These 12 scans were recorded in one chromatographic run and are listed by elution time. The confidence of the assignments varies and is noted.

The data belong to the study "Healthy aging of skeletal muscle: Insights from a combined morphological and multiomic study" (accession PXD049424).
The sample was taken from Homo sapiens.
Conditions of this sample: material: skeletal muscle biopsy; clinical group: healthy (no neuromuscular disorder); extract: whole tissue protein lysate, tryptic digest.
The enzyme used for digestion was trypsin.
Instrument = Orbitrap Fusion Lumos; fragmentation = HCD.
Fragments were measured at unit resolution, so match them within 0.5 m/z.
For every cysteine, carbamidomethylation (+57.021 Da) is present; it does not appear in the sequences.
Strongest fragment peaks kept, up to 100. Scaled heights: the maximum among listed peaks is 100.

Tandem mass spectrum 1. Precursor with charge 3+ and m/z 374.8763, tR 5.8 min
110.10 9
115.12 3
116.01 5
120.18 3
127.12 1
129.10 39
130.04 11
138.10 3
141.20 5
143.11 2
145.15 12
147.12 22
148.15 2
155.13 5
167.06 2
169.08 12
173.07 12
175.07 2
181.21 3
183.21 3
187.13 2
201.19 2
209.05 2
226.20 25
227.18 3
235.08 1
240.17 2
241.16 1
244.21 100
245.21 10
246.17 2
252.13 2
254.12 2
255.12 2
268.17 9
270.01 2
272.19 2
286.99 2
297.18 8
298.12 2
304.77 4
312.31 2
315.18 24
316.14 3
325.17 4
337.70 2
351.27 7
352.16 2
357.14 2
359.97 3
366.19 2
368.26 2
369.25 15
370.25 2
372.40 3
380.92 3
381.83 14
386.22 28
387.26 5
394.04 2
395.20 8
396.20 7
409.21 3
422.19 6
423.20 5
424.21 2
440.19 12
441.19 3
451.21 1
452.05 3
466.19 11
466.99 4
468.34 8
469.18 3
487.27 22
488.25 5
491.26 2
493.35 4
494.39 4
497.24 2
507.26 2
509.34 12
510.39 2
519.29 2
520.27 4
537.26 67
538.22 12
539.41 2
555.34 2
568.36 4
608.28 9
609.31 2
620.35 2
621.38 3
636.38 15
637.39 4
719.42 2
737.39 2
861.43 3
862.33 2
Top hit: EEKPAVT[Dehydrated]AAPK
ID confidence: 55%
Lower-ranked matches: EE[Dehydrated]KPAVTAAPK, probability 25%; E[Dehydrated]EKPAVTAAPK, probability 10%
From protein: Alpha-crystallin B chain (CRYAB, P02511)
Protein's organism: Homo sapiens
Fragment assignments for the leading candidate: 147.12: y1, 244.21: y2, 315.18: y3, 386.22: y4, 568.36: y6, 555.34: b5, 737.39: b7, 440.19: b9^2, 129.10: y1-H2O, 297.18: y3-H2O, 466.19: b4-H2O, 537.26: b5-H2O, 636.38: b6-H2O, 226.20: y2-H2O or y5-H2O^2, 538.22: b5-H2O isotope, 637.39: b6-H2O isotope

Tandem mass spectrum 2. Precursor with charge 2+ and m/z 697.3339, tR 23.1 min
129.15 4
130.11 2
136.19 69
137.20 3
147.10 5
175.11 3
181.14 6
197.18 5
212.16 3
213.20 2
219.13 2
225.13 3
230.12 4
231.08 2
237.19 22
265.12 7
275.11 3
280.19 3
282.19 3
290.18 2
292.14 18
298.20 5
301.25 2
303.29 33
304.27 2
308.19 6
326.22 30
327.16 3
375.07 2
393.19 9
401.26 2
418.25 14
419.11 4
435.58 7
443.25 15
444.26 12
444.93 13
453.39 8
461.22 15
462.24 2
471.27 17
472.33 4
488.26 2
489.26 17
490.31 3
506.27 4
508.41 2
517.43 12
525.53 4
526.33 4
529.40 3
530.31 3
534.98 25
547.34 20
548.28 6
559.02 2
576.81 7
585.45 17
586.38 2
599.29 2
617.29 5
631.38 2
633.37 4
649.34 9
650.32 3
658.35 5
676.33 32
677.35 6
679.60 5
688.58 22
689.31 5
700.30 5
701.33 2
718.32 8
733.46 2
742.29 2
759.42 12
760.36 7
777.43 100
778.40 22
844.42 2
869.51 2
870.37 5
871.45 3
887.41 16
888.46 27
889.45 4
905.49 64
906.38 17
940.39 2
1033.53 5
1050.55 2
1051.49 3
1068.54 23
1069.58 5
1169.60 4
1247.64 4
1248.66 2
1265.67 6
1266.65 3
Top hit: no peptide assigned

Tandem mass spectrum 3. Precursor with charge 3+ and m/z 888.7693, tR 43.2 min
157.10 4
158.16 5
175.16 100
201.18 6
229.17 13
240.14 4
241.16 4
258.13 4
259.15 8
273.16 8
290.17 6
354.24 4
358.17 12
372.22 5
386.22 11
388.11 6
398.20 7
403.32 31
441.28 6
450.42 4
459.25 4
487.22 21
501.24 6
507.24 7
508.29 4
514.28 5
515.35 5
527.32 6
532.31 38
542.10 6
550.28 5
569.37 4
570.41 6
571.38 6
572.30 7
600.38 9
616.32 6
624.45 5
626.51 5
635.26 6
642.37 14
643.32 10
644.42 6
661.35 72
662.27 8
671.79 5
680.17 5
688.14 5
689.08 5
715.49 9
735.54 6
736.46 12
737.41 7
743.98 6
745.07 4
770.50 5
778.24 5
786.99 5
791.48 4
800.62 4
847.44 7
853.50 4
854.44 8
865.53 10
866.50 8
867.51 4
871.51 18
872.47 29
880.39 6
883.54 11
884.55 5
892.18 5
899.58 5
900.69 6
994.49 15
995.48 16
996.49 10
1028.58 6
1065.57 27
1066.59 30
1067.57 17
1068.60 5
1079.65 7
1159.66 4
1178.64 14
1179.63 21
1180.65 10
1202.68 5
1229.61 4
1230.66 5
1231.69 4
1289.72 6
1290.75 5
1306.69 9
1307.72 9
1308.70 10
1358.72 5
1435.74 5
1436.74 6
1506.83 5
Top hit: RLQEDKEQMAQ[Deamidated]QLAEETQGFQR
ID confidence: 45%
Lower-ranked matches: RLQEDKEQ[Deamidated]MAQQLAEETQGFQR, probability 25%; RLQEDKEQMAQQLAEETQGFQR as its M+1 isotope, probability 10%; RLQEDKEQMAQQ[Deamidated]LAEETQGFQR, probability 5%
From protein: Plectin (PLEC, Q15149)
Protein's organism: Homo sapiens
Fragment assignments for the leading candidate: 175.16: y1, 507.24: y4, 736.46: y6, 865.53: y7, 994.49: y8, 1065.57: y9, 1178.64: y10, 1306.69: y11, 1435.74: y12, 1506.83: y13, 883.54: y15^2, 527.32: b4, 642.37: b5, 770.50: b6, 899.58: b7, 514.28: b8^2, 1229.61: b10, 1358.72: b11, 743.98: b12^2, 800.62: b13^2, 1079.65: b18^2, 158.16: y1-NH3, 847.44: y7-H2O, 624.45: b5-H2O, 871.51: a7, 737.41: y6 isotope

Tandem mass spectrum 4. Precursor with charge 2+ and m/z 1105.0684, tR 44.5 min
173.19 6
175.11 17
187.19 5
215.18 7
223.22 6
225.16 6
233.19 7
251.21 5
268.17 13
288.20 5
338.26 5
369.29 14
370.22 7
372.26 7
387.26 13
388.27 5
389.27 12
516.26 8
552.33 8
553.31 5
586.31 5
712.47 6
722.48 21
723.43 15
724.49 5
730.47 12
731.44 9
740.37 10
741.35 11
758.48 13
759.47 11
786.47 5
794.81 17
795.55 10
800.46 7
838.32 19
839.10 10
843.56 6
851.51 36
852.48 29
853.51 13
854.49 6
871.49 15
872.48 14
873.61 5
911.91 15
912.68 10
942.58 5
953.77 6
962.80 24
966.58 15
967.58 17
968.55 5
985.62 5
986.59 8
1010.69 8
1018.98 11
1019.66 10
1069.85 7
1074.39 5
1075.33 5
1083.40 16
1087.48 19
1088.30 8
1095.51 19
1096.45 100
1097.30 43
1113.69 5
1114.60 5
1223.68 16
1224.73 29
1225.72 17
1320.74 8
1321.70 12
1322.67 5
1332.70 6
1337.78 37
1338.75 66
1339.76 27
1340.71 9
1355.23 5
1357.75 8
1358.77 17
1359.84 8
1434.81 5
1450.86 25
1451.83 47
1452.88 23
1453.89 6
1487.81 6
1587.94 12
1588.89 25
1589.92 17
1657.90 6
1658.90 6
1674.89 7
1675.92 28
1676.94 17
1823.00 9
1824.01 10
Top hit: ATLTFSHLN[Deamidated]KEDEGLYTIR
ID confidence: 70%
Fragment assignments: 175.11: y1, 288.20: y2, 389.27: y3, 552.33: y4, 722.48: y6, 851.51: y7, 966.58: y8, 1095.51: y9, 1223.68: y10, 1338.75: y11, 1451.83: y12, 1588.89: y13, 1675.92: y14, 1823.00: y15, 962.80: y16^2, 1069.85: y18^2, 173.19: b2, 387.26: b4, 758.48: b7, 871.49: b8, 986.59: b9, 1358.77: b12, 1487.81: b13, 372.26: y3-NH3, 1320.74: y11-H2O, 1321.70: y11-NH3, 1434.81: y12-NH3, 268.17: b3-H2O, 369.29: b4-H2O, 516.26: b5-H2O, 740.37: b7-H2O, 730.47: a7, 843.56: a8, 1096.45: p-H2O^2, 1322.67: y11-NH3 isotope, 1339.76: y11 isotope, 1359.84: b12 isotope, 1452.88: y12 isotope, 1589.92: y13 isotope, 1676.94: y14 isotope, 1824.01: y15 isotope

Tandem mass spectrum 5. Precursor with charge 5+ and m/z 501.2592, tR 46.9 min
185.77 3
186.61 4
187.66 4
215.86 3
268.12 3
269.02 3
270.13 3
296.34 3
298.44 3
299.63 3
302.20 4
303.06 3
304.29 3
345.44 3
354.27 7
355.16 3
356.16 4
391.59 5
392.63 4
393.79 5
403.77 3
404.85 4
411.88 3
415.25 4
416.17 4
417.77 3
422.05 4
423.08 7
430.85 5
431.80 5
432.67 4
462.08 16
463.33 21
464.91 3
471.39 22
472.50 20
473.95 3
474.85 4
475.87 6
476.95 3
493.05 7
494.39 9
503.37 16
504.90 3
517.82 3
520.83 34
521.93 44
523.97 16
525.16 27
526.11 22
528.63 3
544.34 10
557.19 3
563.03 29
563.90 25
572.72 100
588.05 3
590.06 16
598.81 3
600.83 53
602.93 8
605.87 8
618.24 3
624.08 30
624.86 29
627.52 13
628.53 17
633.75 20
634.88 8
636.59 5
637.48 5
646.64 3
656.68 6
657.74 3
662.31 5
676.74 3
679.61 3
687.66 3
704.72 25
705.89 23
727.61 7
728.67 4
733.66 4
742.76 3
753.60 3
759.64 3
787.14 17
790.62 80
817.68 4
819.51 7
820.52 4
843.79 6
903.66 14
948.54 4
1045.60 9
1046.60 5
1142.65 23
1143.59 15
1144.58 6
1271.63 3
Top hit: KYEVLALLYHEPPEDDKASQ[Deamidated]R
ID confidence: 90%
Precursor error: +6.3 ppm
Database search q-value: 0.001
From protein: Calsequestrin-1 (CASQ1, P31415)
Protein's organism: Homo sapiens
Fragment assignments: 304.29: y2, 462.08: y4, 523.97: y9^2, 572.72: y10^2, 787.14: y13^2, 525.16: y13^3, 563.03: y14^3, 624.08: y16^3, 817.68: b7, 503.37: b4-NH3

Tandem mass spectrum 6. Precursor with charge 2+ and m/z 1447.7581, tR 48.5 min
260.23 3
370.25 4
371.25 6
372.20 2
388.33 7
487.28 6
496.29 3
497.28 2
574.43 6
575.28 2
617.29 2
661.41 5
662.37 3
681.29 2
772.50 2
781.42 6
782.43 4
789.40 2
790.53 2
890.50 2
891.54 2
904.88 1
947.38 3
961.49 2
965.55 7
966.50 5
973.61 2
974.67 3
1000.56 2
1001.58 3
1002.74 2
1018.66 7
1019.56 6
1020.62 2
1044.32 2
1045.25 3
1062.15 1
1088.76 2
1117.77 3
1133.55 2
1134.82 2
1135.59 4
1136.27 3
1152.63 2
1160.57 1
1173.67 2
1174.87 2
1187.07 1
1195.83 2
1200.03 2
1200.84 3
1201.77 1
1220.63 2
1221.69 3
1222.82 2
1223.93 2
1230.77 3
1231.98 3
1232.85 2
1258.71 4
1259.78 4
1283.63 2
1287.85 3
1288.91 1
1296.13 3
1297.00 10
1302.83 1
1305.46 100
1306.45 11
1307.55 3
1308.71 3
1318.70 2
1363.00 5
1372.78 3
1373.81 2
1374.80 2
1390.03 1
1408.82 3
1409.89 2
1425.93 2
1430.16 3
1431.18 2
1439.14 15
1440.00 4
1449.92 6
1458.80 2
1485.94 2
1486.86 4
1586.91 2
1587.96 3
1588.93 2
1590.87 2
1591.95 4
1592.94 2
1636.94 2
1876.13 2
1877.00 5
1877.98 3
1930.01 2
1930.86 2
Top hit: VADPIERPSPPVN[Deamidated]LTSSDQTQSSVQLK
ID confidence: 85%
Precursor error: +12.0 ppm
From protein: Titin (TTN, Q8WZ42)
Protein's organism: Homo sapiens
Fragment assignments: 260.23: y2, 388.33: y3, 487.28: y4, 574.43: y5, 661.41: y6, 789.40: y7, 890.50: y8, 1018.66: y9, 1220.63: y11, 1408.82: y13, 1636.94: y15, 1930.01: y18, 1135.59: y21^2, 1305.46: y24^2, 496.29: b5, 781.42: b7, 965.55: b9, 1258.71: b12, 1486.86: b14, 1587.96: b15, 1877.00: b18, 370.25: y3-H2O, 371.25: y3-NH3, 1000.56: y9-H2O, 1001.58: y9-NH3, 1297.00: y24-NH3^2, 1230.77: a12, 372.20: y3-NH3 isotope, 575.28: y5 isotope, 782.43: b7 isotope, 966.50: b9 isotope, 1002.74: y9-NH3 isotope, 1409.89: y13 isotope, 1588.93: b15 isotope, 1877.98: b18 isotope, 1930.86: y18 isotope

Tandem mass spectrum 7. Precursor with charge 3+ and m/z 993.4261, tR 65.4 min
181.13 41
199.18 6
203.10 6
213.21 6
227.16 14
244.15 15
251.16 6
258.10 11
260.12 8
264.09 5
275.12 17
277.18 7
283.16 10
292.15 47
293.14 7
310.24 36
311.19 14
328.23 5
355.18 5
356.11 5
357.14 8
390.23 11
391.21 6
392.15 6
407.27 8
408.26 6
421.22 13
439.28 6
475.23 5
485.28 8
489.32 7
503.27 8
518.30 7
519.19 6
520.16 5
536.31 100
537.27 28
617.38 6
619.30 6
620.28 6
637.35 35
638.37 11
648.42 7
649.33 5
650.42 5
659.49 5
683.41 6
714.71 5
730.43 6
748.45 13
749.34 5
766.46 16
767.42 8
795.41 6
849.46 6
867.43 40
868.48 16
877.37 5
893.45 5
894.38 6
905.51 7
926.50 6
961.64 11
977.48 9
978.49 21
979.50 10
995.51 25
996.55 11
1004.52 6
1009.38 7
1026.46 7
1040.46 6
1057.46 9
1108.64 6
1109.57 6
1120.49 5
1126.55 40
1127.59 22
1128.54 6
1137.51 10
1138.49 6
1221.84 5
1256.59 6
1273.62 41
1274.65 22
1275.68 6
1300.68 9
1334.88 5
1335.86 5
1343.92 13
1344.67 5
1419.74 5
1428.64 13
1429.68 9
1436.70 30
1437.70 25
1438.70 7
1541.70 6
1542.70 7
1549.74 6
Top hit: YQEDFENMKDQIYFMQTETPEYK as its M+1 isotope
ID confidence: 75%
Lower-ranked matches: YQEDFENMKDQ[Deamidated]IYFMQTETPEYK, probability 10%
From protein: Nebulin (NEB, P20929)
Protein's organism: Homo sapiens
Fragment assignments for the leading candidate: 310.24: y2, 439.28: y3, 536.31: y4, 637.35: y5, 766.46: y6, 867.43: y7, 995.51: y8, 1126.55: y9, 1273.62: y10, 1436.70: y11, 1549.74: y12, 1026.46: y16^2, 1343.92: y21^2, 292.15: b2, 421.22: b3, 683.41: b5, 1057.46: b8, 1300.68: b10, 1428.64: b11, 1541.70: b12, 619.30: y5-H2O, 748.45: y6-H2O, 849.46: y7-H2O, 977.48: y8-H2O, 978.49: y8-NH3, 1108.64: y9-H2O, 1256.59: y10-NH3, 275.12: b2-NH3, 795.41: b6-NH3, 1040.46: b8-NH3, 264.09: a2, 537.27: y4 isotope, 638.37: y5 isotope, 767.42: y6 isotope, 868.48: y7 isotope, 979.50: y8-NH3 isotope, 996.55: y8 isotope, 1127.59: y9 isotope, 1274.65: y10 isotope, 1429.68: b11 isotope, 1437.70: y11 isotope

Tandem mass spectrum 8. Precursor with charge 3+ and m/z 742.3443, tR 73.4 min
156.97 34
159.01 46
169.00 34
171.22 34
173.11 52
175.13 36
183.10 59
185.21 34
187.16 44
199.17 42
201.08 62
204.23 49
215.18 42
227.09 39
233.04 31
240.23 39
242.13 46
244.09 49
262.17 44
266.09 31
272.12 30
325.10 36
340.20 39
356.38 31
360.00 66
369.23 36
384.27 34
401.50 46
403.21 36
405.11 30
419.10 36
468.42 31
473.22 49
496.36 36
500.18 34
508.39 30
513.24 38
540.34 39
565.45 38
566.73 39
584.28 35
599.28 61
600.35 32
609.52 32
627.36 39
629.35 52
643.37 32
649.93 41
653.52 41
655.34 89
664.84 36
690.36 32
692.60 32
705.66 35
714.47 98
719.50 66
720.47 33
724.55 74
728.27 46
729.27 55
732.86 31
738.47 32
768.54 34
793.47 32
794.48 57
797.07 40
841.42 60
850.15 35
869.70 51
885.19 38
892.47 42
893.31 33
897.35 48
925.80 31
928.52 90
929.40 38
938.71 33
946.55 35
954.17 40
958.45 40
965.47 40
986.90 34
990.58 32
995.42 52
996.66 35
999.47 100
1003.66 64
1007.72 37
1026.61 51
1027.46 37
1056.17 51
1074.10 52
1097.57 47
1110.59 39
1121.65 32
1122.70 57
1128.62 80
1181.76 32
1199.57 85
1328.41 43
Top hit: CE[Dehydrated]LQAALEEAEASLEHEEGK
ID confidence: 40%
Lower-ranked matches: CE[Dehydrated]IQAALEEAEASLEHEEGK, probability 40%; CELQAALE[Dehydrated]EAEASLEHEEGK, probability 5%
Fragment assignments for the leading candidate: 204.23: y2, 599.28: y5, 728.27: y6, 841.42: y7, 928.52: y8, 999.47: y9, 1128.62: y10, 1199.57: y11, 664.84: y12^2, 729.27: y13^2, 272.12: b2, 513.24: b4, 584.28: b5, 655.34: b6, 897.35: b8, 1097.57: b10, 244.09: a2, 929.40: y8 isotope

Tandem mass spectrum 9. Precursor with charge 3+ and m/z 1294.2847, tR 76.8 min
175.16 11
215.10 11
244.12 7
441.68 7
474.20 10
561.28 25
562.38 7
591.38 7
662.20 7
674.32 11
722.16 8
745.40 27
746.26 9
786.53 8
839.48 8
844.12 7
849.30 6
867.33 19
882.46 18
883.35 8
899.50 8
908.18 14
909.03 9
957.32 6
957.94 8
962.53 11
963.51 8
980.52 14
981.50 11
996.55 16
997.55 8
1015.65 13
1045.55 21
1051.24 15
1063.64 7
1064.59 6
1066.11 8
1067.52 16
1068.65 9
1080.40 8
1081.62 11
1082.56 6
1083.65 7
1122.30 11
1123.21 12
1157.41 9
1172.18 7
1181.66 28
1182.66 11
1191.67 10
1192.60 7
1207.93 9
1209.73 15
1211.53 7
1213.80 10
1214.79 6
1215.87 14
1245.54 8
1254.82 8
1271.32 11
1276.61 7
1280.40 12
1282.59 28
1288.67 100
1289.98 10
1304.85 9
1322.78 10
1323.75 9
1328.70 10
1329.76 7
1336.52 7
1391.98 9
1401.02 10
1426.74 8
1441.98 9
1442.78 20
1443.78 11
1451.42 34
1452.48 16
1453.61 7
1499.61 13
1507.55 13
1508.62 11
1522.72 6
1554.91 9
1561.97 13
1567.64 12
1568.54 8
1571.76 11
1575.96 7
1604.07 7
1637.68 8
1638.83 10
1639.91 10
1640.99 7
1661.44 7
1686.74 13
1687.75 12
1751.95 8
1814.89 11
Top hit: EIGEATEHLTQLEADLTDVQDENFNANHALSGLER as its M+1 isotope
ID confidence: 75%
Lower-ranked matches: EIGEATEHLTQLEADLTDVQ[Deamidated]DENFNANHALSGLER, probability 10%
From protein: Laminin subunit beta-2 (LAMB2, P55268)
Protein's organism: Homo sapiens
Fragment assignments for the leading candidate: 175.16: y1, 474.20: y4, 561.28: y5, 674.32: y6, 745.40: y7, 882.46: y8, 441.68: y8^2, 996.55: y9, 1067.52: y10, 1181.66: y11, 591.38: y11^2, 1328.70: y12, 1571.76: y14, 786.53: y14^2, 1686.74: y15, 844.12: y15^2, 1814.89: y16, 908.18: y16^2, 957.94: y17^2, 1122.30: y20^2, 1507.55: y27^2, 1575.96: y28^2, 867.33: b8, 980.52: b9, 1081.62: b10, 1322.78: b12, 1522.72: b14, 1637.68: b15, 1276.61: b23^2, 1499.61: b27^2, 849.30: b8-H2O, 962.53: b9-H2O, 215.10: a2, 1442.78: y13 or b26^2, 562.38: y5 isotope, 746.26: y7 isotope, 883.35: y8 isotope, 981.50: b9 isotope, 997.55: y9 isotope, 1068.65: y10 isotope, 1082.56: b10 isotope, 1182.66: y11 isotope, 1323.75: b12 isotope, 1329.76: y12 isotope, 1638.83: b15 isotope, 1687.75: y15 isotope

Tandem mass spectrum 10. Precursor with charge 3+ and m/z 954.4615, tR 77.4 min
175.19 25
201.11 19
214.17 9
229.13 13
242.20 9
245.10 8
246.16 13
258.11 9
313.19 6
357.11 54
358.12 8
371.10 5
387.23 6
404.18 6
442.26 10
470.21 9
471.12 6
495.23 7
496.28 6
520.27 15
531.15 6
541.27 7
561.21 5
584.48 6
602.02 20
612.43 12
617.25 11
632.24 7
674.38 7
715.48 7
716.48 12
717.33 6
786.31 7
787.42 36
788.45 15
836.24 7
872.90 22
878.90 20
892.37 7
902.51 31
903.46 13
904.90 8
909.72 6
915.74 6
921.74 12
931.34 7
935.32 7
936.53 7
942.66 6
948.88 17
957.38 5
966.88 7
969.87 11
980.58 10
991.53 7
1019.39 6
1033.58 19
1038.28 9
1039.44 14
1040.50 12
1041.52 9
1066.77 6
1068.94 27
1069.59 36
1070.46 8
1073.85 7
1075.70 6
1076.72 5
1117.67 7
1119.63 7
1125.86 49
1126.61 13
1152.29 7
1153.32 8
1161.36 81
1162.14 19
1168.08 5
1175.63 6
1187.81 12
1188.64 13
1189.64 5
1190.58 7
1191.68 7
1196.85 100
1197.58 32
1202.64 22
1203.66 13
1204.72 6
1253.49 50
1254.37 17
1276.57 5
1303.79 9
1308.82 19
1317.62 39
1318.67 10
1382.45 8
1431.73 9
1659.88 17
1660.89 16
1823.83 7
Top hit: VEQIAAIAQELNELDYHDAVNVNDR with a sodium ion in place of a proton (+21.982 Da) (unlocalised)
ID confidence: 90%
From protein: Alpha-actinin-2 (ACTN2, P35609)
Protein's organism: Homo sapiens
Fragment assignments: 175.19: y1, 404.18: y3, 617.25: y5, 787.42: y7, 902.51: y8, 1039.44: y9, 520.27: y9^2, 1202.64: y10, 602.02: y10^2, 1317.62: y11, 904.90: y15^2, 969.87: y16^2, 1033.58: y17^2, 1068.94: y18^2, 1125.86: y19^2, 1161.36: y20^2, 1196.85: y21^2, 1253.49: y22^2, 921.74: y24^3, 229.13: b2, 357.11: b3, 470.21: b4, 541.27: b5, 612.43: b6, 1431.73: b13, 1659.88: b15, 980.58: b17^2, 1038.28: b18^2, 1073.85: b19^2, 387.23: y3-NH3, 1152.29: y20-H2O^2, 1187.81: y21-H2O^2, 201.11: a2, 716.48: y6 or b13^2, 948.88: p-H2O^3, 358.12: b3 isotope, 788.45: y7 isotope, 903.46: y8 isotope, 1040.50: y9 isotope, 1203.66: y10 isotope, 1318.67: y11 isotope, 1660.89: b15 isotope

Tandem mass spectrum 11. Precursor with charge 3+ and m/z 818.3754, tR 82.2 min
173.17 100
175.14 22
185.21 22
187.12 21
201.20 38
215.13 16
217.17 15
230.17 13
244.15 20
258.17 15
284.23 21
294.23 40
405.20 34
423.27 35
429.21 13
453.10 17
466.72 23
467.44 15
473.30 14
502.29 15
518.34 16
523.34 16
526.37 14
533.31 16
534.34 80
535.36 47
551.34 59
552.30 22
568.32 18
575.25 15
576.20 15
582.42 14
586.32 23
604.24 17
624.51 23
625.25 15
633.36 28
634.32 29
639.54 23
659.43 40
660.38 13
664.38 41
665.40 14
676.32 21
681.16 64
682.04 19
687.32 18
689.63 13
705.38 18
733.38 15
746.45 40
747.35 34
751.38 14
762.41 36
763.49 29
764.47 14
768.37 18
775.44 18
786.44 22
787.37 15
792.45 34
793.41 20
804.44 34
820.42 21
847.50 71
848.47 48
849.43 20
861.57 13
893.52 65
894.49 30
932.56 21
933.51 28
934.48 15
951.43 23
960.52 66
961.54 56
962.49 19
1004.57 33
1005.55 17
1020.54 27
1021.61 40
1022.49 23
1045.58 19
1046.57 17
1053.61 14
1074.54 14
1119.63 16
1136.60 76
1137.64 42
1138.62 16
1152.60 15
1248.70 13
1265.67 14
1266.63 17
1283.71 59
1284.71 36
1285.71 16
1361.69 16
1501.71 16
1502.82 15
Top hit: TVEGGSSSVFSMFDQTQIQEFK as its M+1 isotope
ID confidence: 45%
Lower-ranked matches: TVEGGSSSVFSMFDQ[Deamidated]TQIQEFK, probability 25%; TVEGGSSSVFSMFDQTQ[Deamidated]IQEFK, probability 5%
Fragment assignments for the leading candidate: 294.23: y2, 423.27: y3, 551.34: y4, 664.38: y5, 792.45: y6, 893.52: y7, 1021.61: y8, 1136.60: y9, 1283.71: y10, 1501.71: y12, 751.38: y12^2, 201.20: b2, 705.38: b8, 804.44: b9, 533.31: y4-H2O, 534.34: y4-NH3, 775.44: y6-NH3, 1265.67: y10-H2O, 1266.63: y10-NH3, 687.32: b8-H2O, 786.44: b9-H2O, 933.51: b10-H2O, 1020.54: b11-H2O, 173.17: a2, 951.43: b10 or b18^2, 1004.57: y8-NH3 or y17^2, 552.30: y4 isotope, 665.40: y5 isotope, 793.41: y6 isotope, 894.49: y7 isotope, 934.48: b10-H2O isotope, 1022.49: y8 isotope, 1137.64: y9 isotope, 1284.71: y10 isotope, 1502.82: y12 isotope

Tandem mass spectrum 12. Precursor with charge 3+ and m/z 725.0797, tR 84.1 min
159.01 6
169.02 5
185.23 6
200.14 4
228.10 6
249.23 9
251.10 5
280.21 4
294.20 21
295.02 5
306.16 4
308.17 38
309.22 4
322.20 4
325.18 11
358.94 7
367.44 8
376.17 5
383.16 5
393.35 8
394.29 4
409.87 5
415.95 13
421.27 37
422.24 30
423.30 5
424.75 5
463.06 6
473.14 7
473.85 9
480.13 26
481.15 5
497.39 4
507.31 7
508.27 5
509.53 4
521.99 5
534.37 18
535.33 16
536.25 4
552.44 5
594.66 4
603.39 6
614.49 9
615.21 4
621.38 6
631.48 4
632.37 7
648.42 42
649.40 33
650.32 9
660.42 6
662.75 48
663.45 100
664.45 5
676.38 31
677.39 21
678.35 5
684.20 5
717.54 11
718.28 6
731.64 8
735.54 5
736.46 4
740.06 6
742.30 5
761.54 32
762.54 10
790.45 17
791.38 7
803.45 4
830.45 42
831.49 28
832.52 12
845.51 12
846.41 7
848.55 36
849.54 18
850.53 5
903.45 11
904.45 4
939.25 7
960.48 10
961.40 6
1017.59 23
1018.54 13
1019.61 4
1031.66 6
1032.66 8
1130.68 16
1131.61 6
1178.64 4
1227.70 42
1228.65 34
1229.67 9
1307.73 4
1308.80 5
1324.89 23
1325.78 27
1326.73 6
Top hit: VAHILNISPPLN[Deamidated]LNPVWFK
ID confidence: 40%
Lower-ranked matches: VAHILNISPPLNLNPVWFK as its M+1 isotope, probability 25%; VAHILN[Deamidated]ISPPLNLNPVWFK, probability 15%; VAHILNISPPLNLN[Deamidated]PVWFK, probability 15%
From protein: Hydroxysteroid dehydrogenase-like protein 2 (HSDL2, Q6YN16)
Protein's organism: Homo sapiens
Fragment assignments for the leading candidate: 294.20: y2, 480.13: y3, 676.38: y5, 790.45: y6, 903.45: y7, 1018.54: y8, 1325.78: y11, 663.45: y11^2, 308.17: b3, 421.27: b4, 534.37: b5, 648.42: b6, 325.18: b6^2, 761.54: b7, 848.55: b8, 424.75: b8^2, 521.99: b10^2, 830.45: b8-H2O, 280.21: a3, 393.35: a4, 159.01: imm(W), 481.15: y3 isotope, 762.54: b7 isotope, 791.38: y6 isotope, 849.54: b8 isotope, 904.45: y7 isotope, 1019.61: y8 isotope, 1326.73: y11 isotope